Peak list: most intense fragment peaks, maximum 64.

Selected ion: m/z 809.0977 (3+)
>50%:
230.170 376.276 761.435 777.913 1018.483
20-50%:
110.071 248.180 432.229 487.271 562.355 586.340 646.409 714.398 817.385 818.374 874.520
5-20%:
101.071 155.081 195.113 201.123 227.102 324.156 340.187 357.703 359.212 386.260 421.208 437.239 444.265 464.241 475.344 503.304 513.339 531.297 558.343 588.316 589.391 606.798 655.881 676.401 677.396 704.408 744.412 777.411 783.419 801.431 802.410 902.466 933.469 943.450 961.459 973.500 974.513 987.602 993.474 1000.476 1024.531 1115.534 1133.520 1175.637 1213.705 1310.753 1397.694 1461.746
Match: [+229.1629]-EQVQSC[+57.0215]GPPPELLN[+0.9840]GNVK[+229.1629]
Posterior probability: 99%
Elemental formula: C99[13C]8H175N25[15N]2O34S
Calculated monoisotopic mass: 2424.2725 Da
Precursor error: -0.5 ppm
Matched intensity: 61%
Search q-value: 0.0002
Taxon: Homo sapiens
What each peak is: immonium Q 101.071, internal GP 155.081, internal PP 195.113, internal PE 227.102, intact tag 230.170, internal PPE 324.156, internal PEL 340.187, b1 359.212, y1 376.276, internal PPPE 421.208, internal PPEL 437.239, y2 475.344, b2 487.271, a3 558.343, b3 586.340, y3 589.391, y4 646.409, y10^2+ 655.881, y11^2+ 704.408, b4 714.398, y5-NH3 744.412, y5 761.435, b5-H2O 783.419, b5 801.431, y6 874.520, a6 933.469, b6-H2O 943.450, b6 961.459, y7 987.602, b7-H2O 1000.476, b7 1018.483, b8 1115.534, y9 1213.705, y10 1310.753

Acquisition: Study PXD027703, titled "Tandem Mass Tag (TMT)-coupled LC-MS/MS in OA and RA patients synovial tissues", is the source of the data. Derived from Homo sapiens. Quantitative proteomics comparing synovial tissue from rheumatoid arthritis and osteoarthritis patients undergoing joint replacement. Patient samples were pooled into three groups per disease, TMT-labelled, combined into one multiplex and fractionated by high pH reversed phase; each run is one fraction of the mixed sample. Experimental condition: run type: fraction series; material: synovial tissue; mixed groups: rheumatoid arthritis pools and osteoarthritis pools; extract: high pH reversed-phase peptide fraction. The proteins underwent trypsin digestion. The instrument in this experiment was Q Exactive; ions were fragmented by HCD.